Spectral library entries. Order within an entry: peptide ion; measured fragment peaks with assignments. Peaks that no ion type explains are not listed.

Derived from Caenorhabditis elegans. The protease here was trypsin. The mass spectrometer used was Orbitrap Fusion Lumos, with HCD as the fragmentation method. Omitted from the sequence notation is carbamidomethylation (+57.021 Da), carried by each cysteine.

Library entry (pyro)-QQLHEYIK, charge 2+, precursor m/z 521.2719
782.35  100% = b6
619.29  79% = b5
147.11  45% = y1
689.36  39% = y5
490.24  33% = b4
552.30  32% = y4
895.43  25% = b7
345.18  24% = y5^2+
129.10  22% = y1-H2O
130.09  22% = y1-NH3
240.10  22% = b2
462.25  20% = a4
423.26  18% = y3
754.36  18% = a6
401.73  15% = y6^2+
802.45  15% = y6
260.20  14% = y2
543.26  12% = LHEY internal
110.07  12% = H immonium
591.29  11% = a5
512.76  11% = prec-NH3^2+
867.44  10% = a7
512.27  8% = prec-H2O^2+
534.29  7% = y4-H2O
430.17  7% = HEY internal
267.11  6% = HE internal
136.08  6% = Y immonium
212.10  5% = a2
325.19  5% = a3
412.16  5% = HEY-H2O internal
223.16  4% = LH-CO internal
293.11  4% = EY internal
671.35  4% = y5-H2O
251.15  4% = LH internal
765.33  4% = b6-NH3
380.19  4% = LHE internal
353.18  3% = b3
764.34  3% = b6-H2O
Match probability: 0.99